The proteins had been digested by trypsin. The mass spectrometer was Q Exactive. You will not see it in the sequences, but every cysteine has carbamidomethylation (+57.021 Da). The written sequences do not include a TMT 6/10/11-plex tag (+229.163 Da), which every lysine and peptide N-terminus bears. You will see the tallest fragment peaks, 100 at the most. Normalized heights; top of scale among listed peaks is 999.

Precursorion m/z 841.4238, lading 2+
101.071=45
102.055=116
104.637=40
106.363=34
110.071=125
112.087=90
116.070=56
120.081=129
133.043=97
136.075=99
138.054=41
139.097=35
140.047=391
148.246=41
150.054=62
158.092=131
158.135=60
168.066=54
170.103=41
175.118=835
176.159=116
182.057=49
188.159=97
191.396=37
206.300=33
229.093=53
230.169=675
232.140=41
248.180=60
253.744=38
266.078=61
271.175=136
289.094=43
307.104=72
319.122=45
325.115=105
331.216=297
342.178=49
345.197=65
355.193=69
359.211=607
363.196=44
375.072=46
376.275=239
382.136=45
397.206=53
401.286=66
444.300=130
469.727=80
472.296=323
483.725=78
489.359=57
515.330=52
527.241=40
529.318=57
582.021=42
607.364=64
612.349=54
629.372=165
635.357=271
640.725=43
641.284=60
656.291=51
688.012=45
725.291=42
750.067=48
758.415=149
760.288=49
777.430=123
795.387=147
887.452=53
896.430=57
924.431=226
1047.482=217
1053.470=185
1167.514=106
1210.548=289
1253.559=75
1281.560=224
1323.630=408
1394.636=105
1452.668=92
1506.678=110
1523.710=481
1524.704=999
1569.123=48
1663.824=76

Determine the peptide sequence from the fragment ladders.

From precursor m/z 841.4238 and charge 2+, the neutral mass comes to 1680.833 Da.

y ions: C-terminus first, starting mass water plus a proton (19.018):
y1 175.118: +156.100 = R
y3 401.286: +226.168 = tentatively L/I + L/I
y4 515.330: +114.044 = N
y5 629.372: +114.042 = N
y6 758.415: +129.043 = E
y7 887.452: +129.037 = E
y8 1047.482: +160.030 = C(+57.02)
y9 1210.548: +163.066 = Y
y10 1323.630: +113.082 = L/I
Delta mass, final y ion to intact peptide (MH+): 358.21 = E with the terminal +229.16

b series from the N-terminal end, starting value H+ (1.007):
b1 359.211: +358.204 = E with the terminal +229.16
b2 472.296: +113.085 = L/I
b3 635.357: +163.061 = Y
b4 795.387: +160.030 = C(+57.02)
b5 924.431: +129.044 = E
b6 1053.470: +129.039 = E
b7 1167.514: +114.044 = N
b8 1281.560: +114.046 = N
b9 1394.636: +113.076 = L/I
Delta (MH+ - H2O - last b): 269.19 = tentatively L/I + R, order unknown

The complement of y 175.118 lies 113.09 from b 1394.636: L/I

The matched peptide reads ELYCEENNLLR and has a calculated mass of 1680.834 Da. The masses do not tell L from I, so that choice is not read from the ladders.

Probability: 99%
Ions assigned: 102.055 imm. E, 112.087 imm. R-NH3, 133.043 imm. C(cam), 136.075 imm. Y, 158.092 y1-NH3, 175.118 y1, 229.093 int(NN), 230.169 intact tag, 271.175 y2-NH3, 331.216 a1, 342.178 int(NNL), 359.211 b1, 401.286 y3, 444.300 a2, 472.296 b2, 515.330 y4, 607.364 a3, 612.349 y5-NH3, 629.372 y5, 635.357 b3, 758.415 y6, 795.387 b4, 887.452 y7, 896.430 a5, 924.431 b5, 1047.482 y8, 1053.470 b6, 1167.514 b7, 1210.548 y9, 1253.559 a8, 1281.560 b8, 1323.630 y10, 1394.636 b9